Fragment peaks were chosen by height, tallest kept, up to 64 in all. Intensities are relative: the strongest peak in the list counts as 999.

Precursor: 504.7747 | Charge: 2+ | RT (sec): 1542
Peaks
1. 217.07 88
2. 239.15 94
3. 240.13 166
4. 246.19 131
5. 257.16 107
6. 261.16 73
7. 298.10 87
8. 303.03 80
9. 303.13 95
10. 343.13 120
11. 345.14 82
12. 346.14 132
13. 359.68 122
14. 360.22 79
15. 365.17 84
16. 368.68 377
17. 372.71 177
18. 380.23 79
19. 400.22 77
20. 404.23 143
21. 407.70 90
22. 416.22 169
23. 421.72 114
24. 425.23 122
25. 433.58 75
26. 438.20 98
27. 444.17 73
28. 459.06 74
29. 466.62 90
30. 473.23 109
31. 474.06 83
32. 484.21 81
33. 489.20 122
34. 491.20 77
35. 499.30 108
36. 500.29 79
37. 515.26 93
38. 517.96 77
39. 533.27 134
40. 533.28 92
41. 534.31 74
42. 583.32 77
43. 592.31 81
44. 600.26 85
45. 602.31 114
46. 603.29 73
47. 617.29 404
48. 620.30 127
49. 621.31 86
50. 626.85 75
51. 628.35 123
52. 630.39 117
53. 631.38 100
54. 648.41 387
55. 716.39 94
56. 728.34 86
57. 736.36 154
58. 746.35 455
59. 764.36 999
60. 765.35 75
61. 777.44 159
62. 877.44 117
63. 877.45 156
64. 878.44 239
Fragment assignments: b4-18 = 343.13 | KQF internal = 404.23 | b6-17 = 600.26 | b6 = 617.29 | y5-17 = 631.38 | y5 = 648.41 | a7 = 736.36 | b7-18 = 746.35 | b7 = 764.36 | b8 = 877.44
Potential peptides:
- SDSAKQFLL [low, 50%]
- SGSEQKFLL [very low, 30%]
- something unlisted [very low, 20%]
Precursor neutral mass: 1007.535 Da

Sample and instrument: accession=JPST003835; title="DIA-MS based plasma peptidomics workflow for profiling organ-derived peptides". Source species: Mus musculus. Sample details: material: plasma; extract: endogenous peptide extract. No protease was added before measurement. For these measurements the instrument was timsTOF HT.